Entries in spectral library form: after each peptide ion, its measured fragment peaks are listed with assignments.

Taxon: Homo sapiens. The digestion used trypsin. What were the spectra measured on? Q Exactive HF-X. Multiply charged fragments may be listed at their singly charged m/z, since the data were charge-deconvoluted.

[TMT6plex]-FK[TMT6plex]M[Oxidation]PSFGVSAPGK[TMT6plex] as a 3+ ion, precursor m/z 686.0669
[101.071, 17%]
[110.071, 76%]
[120.081, 33%] "immonium F"
[133.043, 9%]
[136.076, 23%]
[173.150, 8%]
[175.119, 13%]
[181.097, 9%]
[213.107, 10%]
[229.082, 34%]
[230.170, 100%] "cleaved tag"
[240.098, 9%]
[248.181, 12%]
[258.109, 12%]
[349.243, 15%] "a1"
[372.221, 8%]
[376.150, 15%]
[376.275, 43%] "y1"
[377.238, 25%] "b1"
[433.297, 10%] "y2"
[476.307, 39%]
[506.320, 12%]
[530.350, 89%] "y3"
[573.364, 12%]
[595.380, 9%]
[601.390, 16%] "y4"
[623.375, 71%]
[688.420, 21%] "y5"
[699.423, 9%]
[706.501, 13%] "a2"
[715.449, 15%]
[722.325, 11%]
[723.327, 14%]
[732.438, 17%]
[734.497, 9%] "b2"
[760.434, 43%]
[777.460, 24%]
[809.484, 8%]
[888.492, 35%]
[909.428, 10%]
[964.601, 39%]
[973.623, 8%]
[996.460, 10%]
[1001.620, 11%] "b5-CH4SO"
[1017.535, 39%]
[1020.559, 20%]
[1034.562, 11%]
[1120.694, 16%]
[1128.568, 9%]
[1145.594, 24%]
[1148.687, 10%] "b6-CH4SO"
[1176.680, 74%]
[1205.710, 39%] "b7-CH4SO"
[1216.737, 11%]
[1276.783, 14%]
[1304.778, 19%] "b8-CH4SO"
[1336.711, 26%]
[1343.649, 11%]
[1373.798, 9%]
[1391.812, 21%] "b9-CH4SO"
[1499.775, 26%]
[1835.067, 19%]
[1838.071, 16%]
[1992.192, 49%]
Match confidence: 99%

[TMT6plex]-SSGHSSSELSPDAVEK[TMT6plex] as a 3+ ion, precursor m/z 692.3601
[110.071, 18%] "immonium H"
[136.076, 5%]
[175.119, 5%]
[185.092, 9%] "SP internal"
[201.123, 3%] "LS internal"
[213.087, 22%] "PD internal"
[217.082, 4%] "SE internal"
[230.170, 30%] "cleaved tag"
[244.093, 4%]
[284.124, 26%] "PDA internal"
[300.119, 8%] "SPD internal"
[312.155, 4%] "SEL-H2O internal"
[330.166, 4%] "SEL internal"
[337.187, 4%]
[355.198, 6%]
[371.156, 6%] "SPDA internal"
[376.276, 45%] "y1"
[383.192, 4%] "PDAV internal"
[404.235, 3%] "b2"
[461.256, 24%] "b3"
[487.308, 6%] "y2-H2O"
[505.318, 69%] "y2"
[570.320, 29%] "a4"
[598.315, 69%] "b4"
[604.387, 31%] "y3"
[616.326, 3%]
[639.342, 5%]
[657.352, 15%] "a5"
[667.336, 21%] "b5-H2O"
[675.424, 45%] "y4"
[685.346, 55%] "b5"
[726.374, 6%]
[736.357, 13%]
[744.384, 9%] "a6"
[754.368, 45%] "b6-H2O"
[772.379, 30%] "b6"
[782.386, 3%]
[790.451, 26%] "y5"
[805.379, 5%]
[813.406, 5%]
[823.389, 33%]
[831.416, 11%] "a7"
[841.400, 59%] "b7-H2O"
[859.411, 30%] "b7"
[887.504, 79%] "y6"
[924.436, 4%]
[934.421, 3%]
[942.448, 14%]
[952.432, 15%]
[960.459, 34%] "a8"
[970.443, 73%] "b8-H2O"
[974.536, 24%] "y7"
[988.453, 100%] "b8"
[1055.532, 4%]
[1073.544, 8%] "a9"
[1083.527, 6%] "b9-H2O"
[1087.621, 6%] "y8"
[1101.537, 27%] "b9"
[1152.549, 4%]
[1160.574, 4%] "a10"
[1170.559, 23%] "b10-H2O"
[1188.570, 17%] "b10"
[1226.589, 7%]
[1383.714, 24%]
Match confidence: 99%

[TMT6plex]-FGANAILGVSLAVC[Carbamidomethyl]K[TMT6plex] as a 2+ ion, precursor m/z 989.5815
[104.053, 7%]
[110.071, 26%]
[120.081, 13%] "immonium F"
[136.076, 16%]
[138.055, 100%]
[144.066, 11%]
[168.066, 30%]
[175.119, 12%]
[186.076, 21%]
[195.113, 6%]
[204.087, 57%]
[209.103, 8%]
[229.101, 7%]
[230.170, 90%] "cleaved tag"
[248.181, 11%]
[274.092, 17%]
[326.153, 21%]
[349.243, 8%] "a1"
[366.139, 7%]
[376.276, 35%] "y1"
[377.238, 11%] "b1"
[397.227, 16%]
[425.222, 25%]
[434.260, 8%] "b2"
[467.188, 7%]
[473.328, 7%]
[505.296, 8%] "b3"
[536.307, 27%] "y2"
[619.341, 20%] "b4"
[635.376, 7%] "y3"
[641.369, 15%]
[662.384, 11%] "a5"
[690.378, 38%] "b5"
[706.413, 15%] "y4"
[721.443, 7%]
[803.462, 30%] "b6"
[819.499, 7%] "y5"
[872.559, 8%]
[906.530, 14%] "y6"
[916.546, 15%] "b7"
[973.569, 8%] "b8"
[974.570, 9%] "b8 M+1"
[1062.620, 18%] "y8"
[1072.637, 9%] "b9"
[1126.486, 8%]
[1175.704, 15%] "y9"
[1271.772, 22%] "y10-NH3"
[1342.810, 27%] "y11-NH3"
[1343.792, 8%] "b12"
[1361.775, 25%]
[1385.912, 10%]
[1474.861, 6%]
[1484.980, 13%]
[1512.913, 9%]
[1614.022, 37%]
[1685.059, 48%]
[1784.128, 44%]
[1821.034, 8%]
[1841.161, 19%]
[1867.163, 59%]
[1885.175, 68%]
[1980.249, 21%]
[1998.263, 16%]
[2097.326, 13%]
Match confidence: 99%

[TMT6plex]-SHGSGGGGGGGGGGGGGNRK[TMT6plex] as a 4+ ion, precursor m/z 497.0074
[105.034, 7%]
[106.211, 3%]
[110.072, 7%] "immonium H"
[115.050, 9%] "GG internal"
[115.328, 3%]
[115.430, 3%]
[172.072, 3%] "GN internal"
[201.099, 4%]
[213.186, 4%]
[213.193, 100%]
[213.637, 22%]
[219.310, 3%]
[227.635, 24%] "b2^2"
[230.171, 10%] "cleaved tag"
[241.093, 6%]
[241.892, 4%]
[256.145, 15%] "b3^2"
[285.663, 6%]
[286.320, 4%]
[290.656, 6%] "b4-H2O^2"
[299.661, 13%] "b4^2"
[304.019, 16%]
[315.815, 3%]
[319.167, 9%] "b5-H2O^2"
[328.172, 12%] "b5^2"
[383.827, 4%]
[385.194, 9%] "b7^2"
[401.814, 7%]
[413.706, 8%] "b8^2"
[437.302, 4%]
[454.263, 8%] "b2"
[466.269, 13%] "y8^2"
[477.257, 4%]
[478.776, 4%]
[478.824, 11%]
[487.912, 6%]
[494.779, 13%] "y9^2"
[611.223, 4%]
[712.359, 14%] "b6"
[769.380, 5%] "b7"
[900.429, 3%]
[1045.572, 22%] "y10"
[1102.593, 25%] "y11"
[1159.615, 14%] "y12"
[1201.158, 4%]
[1216.636, 15%] "y13"
[1273.656, 13%] "y14"
[1330.681, 15%] "y15"
[1506.922, 4%]
[1826.590, 4%]
Match confidence: 99%